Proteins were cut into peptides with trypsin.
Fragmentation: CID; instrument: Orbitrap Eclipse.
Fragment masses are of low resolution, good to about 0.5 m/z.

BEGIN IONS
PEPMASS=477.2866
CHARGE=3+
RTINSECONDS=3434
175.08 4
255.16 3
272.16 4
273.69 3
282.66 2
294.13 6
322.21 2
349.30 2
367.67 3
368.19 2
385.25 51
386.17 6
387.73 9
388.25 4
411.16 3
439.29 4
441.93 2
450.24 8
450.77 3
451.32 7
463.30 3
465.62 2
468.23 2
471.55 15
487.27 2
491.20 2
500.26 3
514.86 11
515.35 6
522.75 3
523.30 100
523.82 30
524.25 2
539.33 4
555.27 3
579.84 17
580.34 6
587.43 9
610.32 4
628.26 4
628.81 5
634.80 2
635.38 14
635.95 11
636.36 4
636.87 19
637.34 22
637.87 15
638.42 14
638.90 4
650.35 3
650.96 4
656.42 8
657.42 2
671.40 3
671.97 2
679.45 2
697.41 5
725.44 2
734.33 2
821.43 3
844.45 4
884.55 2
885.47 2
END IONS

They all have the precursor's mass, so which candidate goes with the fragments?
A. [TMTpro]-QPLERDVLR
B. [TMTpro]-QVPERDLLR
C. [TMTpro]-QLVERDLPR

C

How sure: secure
Identified fragments:
mz,ion
175.08,y1+
272.16,y2+
385.25,y3+
386.17,y3+ 13C
387.73,b4++
471.55,prec-H2O+++
500.26,y4+
523.30,b6++
579.84,b7++
656.42,y5+
657.42,y5+ 13C
884.55,y7+